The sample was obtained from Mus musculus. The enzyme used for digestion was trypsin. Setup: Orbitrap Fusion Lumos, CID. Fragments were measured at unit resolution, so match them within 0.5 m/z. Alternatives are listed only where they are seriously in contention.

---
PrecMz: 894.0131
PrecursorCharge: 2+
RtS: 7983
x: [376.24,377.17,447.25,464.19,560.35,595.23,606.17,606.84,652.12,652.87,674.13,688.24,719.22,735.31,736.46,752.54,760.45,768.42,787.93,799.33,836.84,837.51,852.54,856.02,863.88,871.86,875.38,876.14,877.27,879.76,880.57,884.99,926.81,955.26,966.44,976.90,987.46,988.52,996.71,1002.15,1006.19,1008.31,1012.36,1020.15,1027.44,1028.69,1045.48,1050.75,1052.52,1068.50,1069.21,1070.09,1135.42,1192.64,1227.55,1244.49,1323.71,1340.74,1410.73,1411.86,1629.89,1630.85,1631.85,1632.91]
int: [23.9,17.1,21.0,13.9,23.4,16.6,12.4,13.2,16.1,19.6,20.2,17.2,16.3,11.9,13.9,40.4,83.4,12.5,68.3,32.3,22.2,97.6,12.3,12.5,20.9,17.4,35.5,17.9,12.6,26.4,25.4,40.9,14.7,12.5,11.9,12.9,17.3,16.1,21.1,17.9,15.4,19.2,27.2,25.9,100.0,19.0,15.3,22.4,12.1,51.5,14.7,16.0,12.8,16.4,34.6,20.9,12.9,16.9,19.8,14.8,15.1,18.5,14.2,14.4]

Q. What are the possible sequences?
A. [TMT6plex]-FSMGFIDSIIAK[TMT6plex]
Reliability: 99%

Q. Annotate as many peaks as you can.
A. {"376.24": "y1", "447.25": "y2", "560.35": "y3", "760.45": "y5", "875.38": "y6", "988.52": "y7", "1192.64": "y9", "1323.71": "y10", "1410.73": "y11", "377.17": "b1", "464.19": "b2", "595.23": "b3", "799.33": "b5", "1027.44": "b7", "1227.55": "b9", "1340.74": "b10", "884.99": "p-H2O²⁺", "1411.86": "y11 isotope"}

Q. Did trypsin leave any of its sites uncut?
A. Zero.

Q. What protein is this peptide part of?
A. ATP-binding cassette sub-family D member 3 (Abcd3, P55096), residues 311 to 322.